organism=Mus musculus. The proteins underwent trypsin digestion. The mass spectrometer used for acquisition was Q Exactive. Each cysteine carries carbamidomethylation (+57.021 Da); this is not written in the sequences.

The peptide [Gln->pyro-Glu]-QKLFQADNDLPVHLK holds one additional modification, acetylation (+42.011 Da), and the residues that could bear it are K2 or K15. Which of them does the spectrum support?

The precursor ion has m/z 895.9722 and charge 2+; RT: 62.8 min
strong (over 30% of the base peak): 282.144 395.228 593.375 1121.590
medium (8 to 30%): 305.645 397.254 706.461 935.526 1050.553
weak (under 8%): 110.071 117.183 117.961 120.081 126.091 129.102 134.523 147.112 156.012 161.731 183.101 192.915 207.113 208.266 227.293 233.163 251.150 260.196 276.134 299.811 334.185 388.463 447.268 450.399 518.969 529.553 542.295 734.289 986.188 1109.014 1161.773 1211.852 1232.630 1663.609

Modification at K2 explains b2+ at 282.144, b3+ at 395.228 and y10+ at 1121.590; modification at K15 does not. The peptide is [Gln->pyro-Glu]-QK[Acetyl]LFQADNDLPVHLK; the site is K2.

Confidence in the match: 99%
Annotation:
395.228	b3+
282.144	b2+
1121.590	y10+
593.375	y5+
397.254	y3+
1050.553	y9+
706.461	y6+
935.526	y8+
276.134	int. FQ
542.295	b4+
1232.630	y11-NH3+
260.196	y2+
129.102	y1-H2O+
126.091	imm(K(ac)-NH3)
120.081	imm(F)
251.150	int. HL
447.268	int. LPVH
334.185	int. PVH
147.112	y1+
110.071	imm(H)